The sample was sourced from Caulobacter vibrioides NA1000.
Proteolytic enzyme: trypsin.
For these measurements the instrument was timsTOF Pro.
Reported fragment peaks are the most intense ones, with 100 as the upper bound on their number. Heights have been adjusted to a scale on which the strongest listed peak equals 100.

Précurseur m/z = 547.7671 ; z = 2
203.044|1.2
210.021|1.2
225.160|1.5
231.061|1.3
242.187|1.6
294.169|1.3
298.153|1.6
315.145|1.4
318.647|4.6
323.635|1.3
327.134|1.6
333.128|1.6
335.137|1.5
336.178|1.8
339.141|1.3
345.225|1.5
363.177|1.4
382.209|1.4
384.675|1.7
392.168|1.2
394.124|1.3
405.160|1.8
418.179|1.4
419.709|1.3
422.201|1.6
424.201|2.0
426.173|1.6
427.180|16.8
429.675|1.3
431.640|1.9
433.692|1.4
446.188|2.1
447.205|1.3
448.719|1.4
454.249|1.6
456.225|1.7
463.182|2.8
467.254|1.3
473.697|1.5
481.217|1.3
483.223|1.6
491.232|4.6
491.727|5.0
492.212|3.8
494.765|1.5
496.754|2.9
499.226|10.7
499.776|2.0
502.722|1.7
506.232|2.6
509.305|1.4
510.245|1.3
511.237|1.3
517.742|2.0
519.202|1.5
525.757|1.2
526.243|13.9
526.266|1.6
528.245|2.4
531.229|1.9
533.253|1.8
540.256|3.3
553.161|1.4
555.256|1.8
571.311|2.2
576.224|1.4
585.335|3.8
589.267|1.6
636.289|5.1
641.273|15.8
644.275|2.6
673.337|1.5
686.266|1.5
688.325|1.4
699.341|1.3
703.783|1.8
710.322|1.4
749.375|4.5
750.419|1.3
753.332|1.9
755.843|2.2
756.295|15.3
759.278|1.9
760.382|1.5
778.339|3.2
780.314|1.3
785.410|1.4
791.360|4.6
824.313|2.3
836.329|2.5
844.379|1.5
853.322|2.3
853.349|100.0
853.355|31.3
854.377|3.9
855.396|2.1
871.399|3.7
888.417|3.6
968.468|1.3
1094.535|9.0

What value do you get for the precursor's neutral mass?
1093.520 Da, calculated as (m/z − 1.00728) × 2.

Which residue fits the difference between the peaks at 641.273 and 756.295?
The step is 115.022; aspartate (D) has residue mass 115.027 and matches it.

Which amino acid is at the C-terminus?
Arginine, symbol R.

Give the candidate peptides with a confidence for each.
LKPDDYMGR 99%

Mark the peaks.
| m/z | ion |
|---|---|
| 225.160 | b2-NH3+ |
| 231.061 | internal DD |
| 242.187 | b2+ |
| 363.177 | y3+ |
| 394.124 | internal DDY |
| 418.179 | y7-H2O++ |
| 427.180 | y7++ |
| 491.232 | y8++ |
| 526.243 | y4+ |
| 641.273 | y5+ |
| 756.295 | y6+ |
| 836.329 | y7-NH3+ |
| 853.349 | y7+ |
| 1094.535 | parent+ |

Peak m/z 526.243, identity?
m/z 526.243 is identified as y4+, representing the last 4 residues (YMGR), charge 1+.